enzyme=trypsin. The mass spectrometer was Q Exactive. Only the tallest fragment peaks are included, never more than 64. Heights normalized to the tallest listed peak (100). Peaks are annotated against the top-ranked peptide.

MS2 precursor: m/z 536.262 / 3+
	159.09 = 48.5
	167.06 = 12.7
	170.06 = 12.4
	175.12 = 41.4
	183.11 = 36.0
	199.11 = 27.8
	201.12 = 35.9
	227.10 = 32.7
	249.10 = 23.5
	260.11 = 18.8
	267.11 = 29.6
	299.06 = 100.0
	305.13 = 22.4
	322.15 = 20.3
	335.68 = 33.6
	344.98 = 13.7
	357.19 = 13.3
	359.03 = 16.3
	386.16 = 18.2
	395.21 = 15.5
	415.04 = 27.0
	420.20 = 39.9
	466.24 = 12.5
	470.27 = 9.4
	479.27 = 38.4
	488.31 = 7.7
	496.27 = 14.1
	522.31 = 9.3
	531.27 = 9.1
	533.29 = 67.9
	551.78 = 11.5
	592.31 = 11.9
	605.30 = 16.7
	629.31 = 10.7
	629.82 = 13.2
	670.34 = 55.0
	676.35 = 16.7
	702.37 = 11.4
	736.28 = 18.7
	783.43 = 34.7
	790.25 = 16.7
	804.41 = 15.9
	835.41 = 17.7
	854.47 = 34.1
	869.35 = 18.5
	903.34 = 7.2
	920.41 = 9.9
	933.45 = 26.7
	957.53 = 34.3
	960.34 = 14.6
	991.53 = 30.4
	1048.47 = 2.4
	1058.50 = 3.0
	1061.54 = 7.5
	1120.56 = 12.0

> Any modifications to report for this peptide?
No, nothing to report.

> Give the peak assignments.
{"175.12": "y1", "420.20": "y3", "533.29": "y4", "670.34": "y5", "335.68": "y5^2", "783.43": "y6", "854.47": "y7", "991.53": "y8", "496.27": "y8^2", "1120.56": "y9", "629.31": "y10^2", "551.78": "y9-18^2", "322.15": "a2", "159.09": "Imm-W", "629.82": "y10^2 M+1"}

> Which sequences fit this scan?
WYHEHALHLNMR
Confidence: 99%